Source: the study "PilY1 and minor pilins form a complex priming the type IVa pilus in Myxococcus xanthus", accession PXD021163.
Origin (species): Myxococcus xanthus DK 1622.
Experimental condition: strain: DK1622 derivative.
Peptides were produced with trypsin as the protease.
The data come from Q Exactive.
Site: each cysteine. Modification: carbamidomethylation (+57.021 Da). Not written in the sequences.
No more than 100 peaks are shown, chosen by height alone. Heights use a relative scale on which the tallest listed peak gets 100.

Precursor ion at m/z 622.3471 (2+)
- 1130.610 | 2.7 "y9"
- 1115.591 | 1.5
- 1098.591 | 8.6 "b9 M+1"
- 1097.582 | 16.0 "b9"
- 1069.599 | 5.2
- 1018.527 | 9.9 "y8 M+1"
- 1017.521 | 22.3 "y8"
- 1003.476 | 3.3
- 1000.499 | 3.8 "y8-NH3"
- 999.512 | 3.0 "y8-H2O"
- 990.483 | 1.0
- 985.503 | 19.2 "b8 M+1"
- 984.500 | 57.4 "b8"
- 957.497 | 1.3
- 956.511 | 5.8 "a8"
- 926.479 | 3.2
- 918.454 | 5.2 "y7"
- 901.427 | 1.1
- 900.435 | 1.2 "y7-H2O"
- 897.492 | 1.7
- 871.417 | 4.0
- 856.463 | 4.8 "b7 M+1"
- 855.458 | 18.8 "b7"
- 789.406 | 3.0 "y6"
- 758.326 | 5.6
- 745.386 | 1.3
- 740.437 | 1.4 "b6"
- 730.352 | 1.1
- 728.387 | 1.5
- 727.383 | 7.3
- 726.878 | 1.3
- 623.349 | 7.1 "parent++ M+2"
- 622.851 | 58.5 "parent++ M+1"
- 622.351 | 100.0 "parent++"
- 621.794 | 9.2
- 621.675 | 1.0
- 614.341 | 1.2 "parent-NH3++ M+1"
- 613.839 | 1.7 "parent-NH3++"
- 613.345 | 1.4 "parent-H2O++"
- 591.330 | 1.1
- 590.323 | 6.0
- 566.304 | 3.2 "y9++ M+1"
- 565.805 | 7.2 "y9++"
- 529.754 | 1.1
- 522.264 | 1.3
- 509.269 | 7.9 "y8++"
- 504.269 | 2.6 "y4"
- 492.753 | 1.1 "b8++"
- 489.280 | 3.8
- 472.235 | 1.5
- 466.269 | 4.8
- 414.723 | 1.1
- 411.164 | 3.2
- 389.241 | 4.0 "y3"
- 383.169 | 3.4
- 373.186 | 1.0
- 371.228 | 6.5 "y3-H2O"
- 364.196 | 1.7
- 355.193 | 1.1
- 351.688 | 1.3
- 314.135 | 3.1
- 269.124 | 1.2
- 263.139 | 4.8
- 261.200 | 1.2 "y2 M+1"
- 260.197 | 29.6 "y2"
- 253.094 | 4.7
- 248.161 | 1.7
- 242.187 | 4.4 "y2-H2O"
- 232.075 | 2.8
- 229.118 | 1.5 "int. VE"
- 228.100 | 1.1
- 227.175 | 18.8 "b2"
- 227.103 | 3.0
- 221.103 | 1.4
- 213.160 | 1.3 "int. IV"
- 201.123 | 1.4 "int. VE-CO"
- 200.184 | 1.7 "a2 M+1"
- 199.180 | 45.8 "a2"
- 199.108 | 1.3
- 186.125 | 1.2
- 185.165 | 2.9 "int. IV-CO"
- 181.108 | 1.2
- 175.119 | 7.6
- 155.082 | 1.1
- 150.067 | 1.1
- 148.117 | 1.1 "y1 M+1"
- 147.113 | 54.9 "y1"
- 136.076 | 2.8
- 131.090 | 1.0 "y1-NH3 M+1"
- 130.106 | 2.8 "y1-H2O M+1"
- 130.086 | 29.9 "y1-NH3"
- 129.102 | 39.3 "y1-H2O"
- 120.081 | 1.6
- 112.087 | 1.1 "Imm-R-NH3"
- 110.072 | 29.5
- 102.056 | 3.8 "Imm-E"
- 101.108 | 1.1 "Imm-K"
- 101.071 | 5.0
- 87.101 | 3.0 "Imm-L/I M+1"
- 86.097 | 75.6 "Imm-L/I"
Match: LIVEREDEIK
Posterior probability: 99%
Other contenders: n/a
PTMs: none
Elemental formula: C54H94N14O19
Calculated monoisotopic mass: 1242.6820 Da
From protein: DNA topoisomerase 1 (topA, Q1D812)
Position in protein: 633-642
Organism: Myxococcus xanthus
Precursor neutral mass: 1242.680 Da
Residues whose order the peaks leave open: R5-E6